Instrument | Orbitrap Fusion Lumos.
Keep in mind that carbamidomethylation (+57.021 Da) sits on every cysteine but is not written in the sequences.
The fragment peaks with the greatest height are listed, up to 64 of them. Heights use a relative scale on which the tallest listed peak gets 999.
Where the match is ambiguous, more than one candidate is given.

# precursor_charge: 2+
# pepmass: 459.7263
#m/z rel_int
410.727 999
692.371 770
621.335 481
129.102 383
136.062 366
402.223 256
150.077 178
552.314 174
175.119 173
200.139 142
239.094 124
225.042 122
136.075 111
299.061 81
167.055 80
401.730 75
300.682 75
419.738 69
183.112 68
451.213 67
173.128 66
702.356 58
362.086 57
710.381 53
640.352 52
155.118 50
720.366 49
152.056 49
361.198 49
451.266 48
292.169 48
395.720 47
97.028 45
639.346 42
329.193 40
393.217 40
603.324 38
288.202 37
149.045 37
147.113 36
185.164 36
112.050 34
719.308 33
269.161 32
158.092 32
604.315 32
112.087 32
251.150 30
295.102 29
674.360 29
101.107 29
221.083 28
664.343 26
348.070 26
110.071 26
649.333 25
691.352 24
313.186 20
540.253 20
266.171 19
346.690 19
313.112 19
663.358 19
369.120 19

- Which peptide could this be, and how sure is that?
  1. KAS[Phospho]TYLR	0.99

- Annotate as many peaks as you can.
  175.119 [y1], 288.202 [y2], 451.266 [y3], 552.314 [y4], 719.308 [y5], 200.139 [b2], 158.092 [y1-NH3], 621.335 [y5-H3PO4], 692.371 [y6-H3PO4], 346.690 [y6-H3PO4++], 183.112 [b2-NH3], 269.161 [b3-H3PO4], 101.107 [a1], 451.213 [precursor-NH3++], 112.087 [imm R-NH3], 136.075 [imm Y]

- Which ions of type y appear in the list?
  y1, y2, y3, y4 and y5.

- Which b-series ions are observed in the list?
  b2.